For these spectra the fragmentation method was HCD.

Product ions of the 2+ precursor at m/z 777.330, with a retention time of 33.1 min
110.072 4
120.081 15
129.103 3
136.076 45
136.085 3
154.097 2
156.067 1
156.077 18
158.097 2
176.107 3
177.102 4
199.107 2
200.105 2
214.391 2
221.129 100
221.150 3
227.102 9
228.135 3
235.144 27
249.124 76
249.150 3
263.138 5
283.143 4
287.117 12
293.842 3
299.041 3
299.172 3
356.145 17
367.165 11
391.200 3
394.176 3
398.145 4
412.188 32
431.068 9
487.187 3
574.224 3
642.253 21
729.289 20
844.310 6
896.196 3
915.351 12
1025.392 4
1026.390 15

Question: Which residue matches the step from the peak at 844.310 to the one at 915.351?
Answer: Observed difference: 71.041. Matching residue: alanine (A). Residue mass: 71.037.

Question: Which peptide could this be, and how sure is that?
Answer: TFYVQADSPEEMH - confident

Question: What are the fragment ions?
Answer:
ion	m/z
imm H	110.072
imm F	120.081
imm Y	136.076
y1	156.077
internal PE-28	199.107
internal QA	200.105
a2	221.129
internal PE	227.102
internal VQ	228.135
internal YV-28	235.144
b2	249.124
internal YV	263.138
y2	287.117
internal VQA	299.172
y6-18(2+)	356.145
internal YVQ	391.200
b3-18	394.176
y3-18	398.145
b3	412.188
internal PEEM	487.187
y5	642.253
y6	729.289
y7	844.310
y8	915.351
y9-18	1025.392
y9-17	1026.390

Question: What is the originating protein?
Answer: Pleckstrin homology domain-containing family A member 1 (PLEKHA1, Q9HB21), residues 266 to 278.

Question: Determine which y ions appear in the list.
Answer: y1, y2, y5, y6, y7 and y8.

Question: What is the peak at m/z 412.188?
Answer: m/z 412.188 represents b3, namely the first 3 residues (TFY), charge 1+.

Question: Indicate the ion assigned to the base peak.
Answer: The peak at m/z 221.129 belongs to a2, i.e. the first 2 residues (TF), charge 1+, minus CO.